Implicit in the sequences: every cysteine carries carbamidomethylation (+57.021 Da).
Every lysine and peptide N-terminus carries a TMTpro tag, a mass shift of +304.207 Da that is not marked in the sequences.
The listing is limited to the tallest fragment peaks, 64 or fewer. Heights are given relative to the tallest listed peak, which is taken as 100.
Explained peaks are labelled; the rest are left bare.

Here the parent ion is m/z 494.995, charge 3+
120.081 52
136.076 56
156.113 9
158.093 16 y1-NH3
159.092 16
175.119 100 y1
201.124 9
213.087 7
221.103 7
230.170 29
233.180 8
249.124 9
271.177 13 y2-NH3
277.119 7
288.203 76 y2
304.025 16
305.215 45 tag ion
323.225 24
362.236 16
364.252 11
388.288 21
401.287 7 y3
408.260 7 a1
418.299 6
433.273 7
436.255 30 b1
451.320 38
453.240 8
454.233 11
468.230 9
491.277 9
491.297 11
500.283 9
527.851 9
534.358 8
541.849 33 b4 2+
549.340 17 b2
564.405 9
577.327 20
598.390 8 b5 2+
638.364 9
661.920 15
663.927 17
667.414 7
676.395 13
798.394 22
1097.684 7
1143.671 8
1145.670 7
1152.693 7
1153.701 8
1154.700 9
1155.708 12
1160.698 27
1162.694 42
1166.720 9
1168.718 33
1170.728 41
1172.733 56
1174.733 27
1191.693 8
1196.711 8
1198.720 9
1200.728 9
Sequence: MLTKIIR
ID confidence: 98%
Not ruled out: -
Modifications: only the fixed ones | Chemical formula: C55[13C]14H125N13[15N]4O15S | Calculated monoisotopic mass: 1481.9613 Da | Protein match: Carbamoyl-phosphate synthase [ammonia], mitochondrial (Cps1, P07756) | Position in protein: 168-174 | Protein's organism: Rattus norvegicus | Order not shown by the fragments: T3-K4

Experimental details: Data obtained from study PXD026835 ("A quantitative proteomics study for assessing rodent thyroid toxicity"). Species sampled: Rattus norvegicus. Conditions of this sample: strain: Wistar (RjHan:WI), male; material: liver; fraction: 1. Cleavage enzyme: trypsin. For these measurements the instrument was Q Exactive HF and fragmentation was done by HCD.